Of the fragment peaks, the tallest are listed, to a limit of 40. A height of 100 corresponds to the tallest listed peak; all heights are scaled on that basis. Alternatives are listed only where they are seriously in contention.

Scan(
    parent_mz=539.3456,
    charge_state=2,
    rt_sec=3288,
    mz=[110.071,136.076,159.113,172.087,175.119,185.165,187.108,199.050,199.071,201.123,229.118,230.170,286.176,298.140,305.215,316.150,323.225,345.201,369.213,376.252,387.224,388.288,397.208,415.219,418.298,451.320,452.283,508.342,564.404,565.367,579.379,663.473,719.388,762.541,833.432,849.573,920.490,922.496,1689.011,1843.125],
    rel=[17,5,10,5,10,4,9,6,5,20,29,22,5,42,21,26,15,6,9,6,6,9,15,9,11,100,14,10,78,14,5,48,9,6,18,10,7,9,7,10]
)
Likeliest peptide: VESVVIK[TMTpro] (prob. 99%)
Mods: a TMTpro tag on K7 | Molecular formula: C43[13C]7H89N9[15N]2O14 | Error: +0.0 ppm | Backbone bonds with an ion: 5 of 6 | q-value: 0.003 | Source protein: Myoferlin (Myof, Q69ZN7) | Protein positions: 1325-1331 | Taxon: Mus musculus | Observed mass: 1076.677 Da
Fragment matches: 451.320 [y1], 564.404 [y2], 663.473 [y3], 298.140 [b3-H2O], 229.118 [b2], 316.150 [b3], 305.215 [cleaved tag], 201.123 [a2], 397.208 [b4-H2O], 159.113 [internal SV-CO], 849.573 [y5], 415.219 [b4], 187.108 [internal SV], 762.541 [y4], 387.224 [a4], 286.176 [internal SVV]

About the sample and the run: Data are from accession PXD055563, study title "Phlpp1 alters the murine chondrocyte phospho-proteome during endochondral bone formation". Species: Mus musculus. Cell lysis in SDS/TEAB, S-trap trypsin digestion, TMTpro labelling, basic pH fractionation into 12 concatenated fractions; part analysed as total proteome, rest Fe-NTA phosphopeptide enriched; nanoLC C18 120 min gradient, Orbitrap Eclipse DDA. Recorded for this sample: material: chondrocytes; extract: total protein (unenriched); fraction: 08. Digest: trypsin.